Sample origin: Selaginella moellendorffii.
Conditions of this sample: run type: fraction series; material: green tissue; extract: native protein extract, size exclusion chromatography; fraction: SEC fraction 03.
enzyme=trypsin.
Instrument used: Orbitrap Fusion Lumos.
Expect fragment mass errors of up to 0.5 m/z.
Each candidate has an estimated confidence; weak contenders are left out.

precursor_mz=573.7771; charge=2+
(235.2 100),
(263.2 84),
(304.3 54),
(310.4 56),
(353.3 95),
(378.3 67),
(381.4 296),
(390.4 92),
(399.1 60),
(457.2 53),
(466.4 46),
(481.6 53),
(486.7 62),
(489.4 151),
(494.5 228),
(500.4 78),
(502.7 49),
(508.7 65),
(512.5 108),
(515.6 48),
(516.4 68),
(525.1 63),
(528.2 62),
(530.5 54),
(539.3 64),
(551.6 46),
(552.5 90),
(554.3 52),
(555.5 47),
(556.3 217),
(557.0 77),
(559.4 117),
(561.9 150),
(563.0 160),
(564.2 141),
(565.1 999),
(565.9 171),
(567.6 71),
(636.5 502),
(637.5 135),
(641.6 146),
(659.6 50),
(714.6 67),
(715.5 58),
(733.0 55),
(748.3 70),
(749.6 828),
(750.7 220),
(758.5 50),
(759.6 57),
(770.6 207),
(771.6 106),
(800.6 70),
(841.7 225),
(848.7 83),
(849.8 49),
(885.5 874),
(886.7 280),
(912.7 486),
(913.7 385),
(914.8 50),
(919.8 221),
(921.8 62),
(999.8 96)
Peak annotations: 310.4 y2; 552.5 y4; 770.6 y5; 841.7 y6; 912.7 y7; 999.8 y8; 500.4 y8 2+; 235.2 b2; 565.1 precursor-H2O 2+; 771.6 y5 iso1
Best hit: FSAAW[Dioxidation]ELYK
Chance of being right: 80%